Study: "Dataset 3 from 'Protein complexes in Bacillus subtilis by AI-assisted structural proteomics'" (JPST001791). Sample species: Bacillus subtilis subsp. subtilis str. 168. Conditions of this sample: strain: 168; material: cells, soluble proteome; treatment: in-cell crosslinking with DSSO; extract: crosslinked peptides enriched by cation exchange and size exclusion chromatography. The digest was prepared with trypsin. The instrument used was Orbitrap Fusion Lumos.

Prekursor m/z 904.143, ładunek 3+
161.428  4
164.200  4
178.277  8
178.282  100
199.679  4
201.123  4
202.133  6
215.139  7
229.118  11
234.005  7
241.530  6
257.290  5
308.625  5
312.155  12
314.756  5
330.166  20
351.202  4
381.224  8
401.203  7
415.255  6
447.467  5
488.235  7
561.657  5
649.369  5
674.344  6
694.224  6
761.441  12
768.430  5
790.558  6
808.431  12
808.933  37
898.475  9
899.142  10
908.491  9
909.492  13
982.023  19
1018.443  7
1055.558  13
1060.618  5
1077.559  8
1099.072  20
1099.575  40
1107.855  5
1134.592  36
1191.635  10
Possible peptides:
- LDTIASFFSIGVIPTGSQDPYGLRR: fairly confident
Formula: C123H192N32O37; Explained intensity: 44%; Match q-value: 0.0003; Source protein: Glycine--tRNA ligase beta subunit (glyS, P54381); Species: Bacillus subtilis; Neutral mass: 2709.407 Da
Peak labels: 761.441 [y6] | 381.224 [y6^2+] | 808.431 [y15^2+] | 908.491 [y17^2+] | 982.023 [y18^2+] | 1055.558 [y19^2+] | 1099.072 [y20^2+] | 1134.592 [y21^2+] | 229.118 [b2] | 330.166 [b3] | 312.155 [b3-H2O] | 1077.559 [b10-H2O] | 201.123 [a2] | 898.475 [parent-NH3^3+] | 401.203 [DTIA internal] | 1099.575 [y20^2+ isotope]